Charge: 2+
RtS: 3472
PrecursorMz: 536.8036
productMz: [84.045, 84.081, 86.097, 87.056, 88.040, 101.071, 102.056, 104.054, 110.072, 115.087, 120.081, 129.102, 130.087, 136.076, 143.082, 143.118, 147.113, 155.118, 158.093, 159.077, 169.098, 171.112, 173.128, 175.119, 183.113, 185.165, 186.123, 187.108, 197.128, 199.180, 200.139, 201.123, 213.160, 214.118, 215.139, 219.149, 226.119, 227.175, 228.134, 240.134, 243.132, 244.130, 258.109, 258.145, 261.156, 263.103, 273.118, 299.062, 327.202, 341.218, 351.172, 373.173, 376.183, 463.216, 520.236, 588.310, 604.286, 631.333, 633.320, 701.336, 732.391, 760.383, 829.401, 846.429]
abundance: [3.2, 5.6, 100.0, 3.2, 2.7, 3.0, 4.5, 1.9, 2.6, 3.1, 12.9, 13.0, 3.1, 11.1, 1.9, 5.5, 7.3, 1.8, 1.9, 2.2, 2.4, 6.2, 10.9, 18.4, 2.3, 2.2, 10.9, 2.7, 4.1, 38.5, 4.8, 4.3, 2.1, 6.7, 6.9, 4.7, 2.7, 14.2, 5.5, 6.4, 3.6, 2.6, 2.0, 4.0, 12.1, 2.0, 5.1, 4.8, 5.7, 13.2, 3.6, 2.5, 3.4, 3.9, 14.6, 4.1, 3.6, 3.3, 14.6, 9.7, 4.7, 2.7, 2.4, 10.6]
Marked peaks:
m/z 84.081: imm K-17
m/z 86.097: imm L/I
m/z 87.056: imm N
m/z 88.040: imm D
m/z 129.102: y1-18
m/z 130.087: y1-17
m/z 143.118: internal LG-28
m/z 147.113: y1
m/z 171.112: internal LG
m/z 185.165: internal VL-28
m/z 186.123: internal NV-28
m/z 199.180: a2
m/z 200.139: internal IN-28
m/z 213.160: internal VL
m/z 214.118: internal NV
m/z 227.175: b2
m/z 228.134: internal IN
m/z 240.134: internal LGS-18
m/z 244.130: y2-17
m/z 258.145: internal LGS
m/z 261.156: y2
m/z 327.202: internal INV
m/z 341.218: b3
m/z 373.173: internal LGSD
m/z 376.183: y3
m/z 463.216: y4
m/z 520.236: y5
m/z 633.320: y6
m/z 732.391: y7
m/z 829.401: y8-17
m/z 846.429: y8
What it could be:
#1 IINVLGSDNK, probability 0.99
PTMs: none
Theoretical neutral mass: 1071.5924 Da
Matched intensity: 68%
Cleavages seen: 8 of 9
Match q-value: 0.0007

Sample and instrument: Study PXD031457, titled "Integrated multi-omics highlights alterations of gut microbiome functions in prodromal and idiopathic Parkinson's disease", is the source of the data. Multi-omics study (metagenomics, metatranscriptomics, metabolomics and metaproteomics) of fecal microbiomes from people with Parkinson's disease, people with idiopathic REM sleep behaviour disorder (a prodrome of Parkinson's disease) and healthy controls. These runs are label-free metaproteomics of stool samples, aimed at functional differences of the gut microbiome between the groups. Cleavage enzyme: trypsin. Recorded on Q Exactive HF.